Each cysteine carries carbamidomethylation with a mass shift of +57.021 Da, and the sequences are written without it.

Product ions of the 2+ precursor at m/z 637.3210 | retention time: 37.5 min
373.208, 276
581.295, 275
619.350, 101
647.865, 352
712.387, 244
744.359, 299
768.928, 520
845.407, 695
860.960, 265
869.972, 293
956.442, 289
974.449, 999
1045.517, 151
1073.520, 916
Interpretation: SLVETYFESAK, secure
Chemical formula: C58H88N12O20
Monoisotopic mass: 1272.6238 Da
Precursor error: +2.9 ppm
Explained intensity: 61%
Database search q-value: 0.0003
Residues the ladder does not order: S1-L2, F7-K11
Fragment ions: 581.30 [y5] | 744.36 [y6 +Y] | 845.41 [y7 +T] | 974.45 [y8 +E] | 1073.52 [y9 +V] | 956.44 [y8-H2O]

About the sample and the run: The analysed material came from Arabidopsis thaliana. Recorded for this sample: strain: Col-0; time: 2.5 weeks growth; medium: soil, 16 hour photoperiod. Enzymatic digestion was performed using trypsin. The peptides were measured on Q Exactive.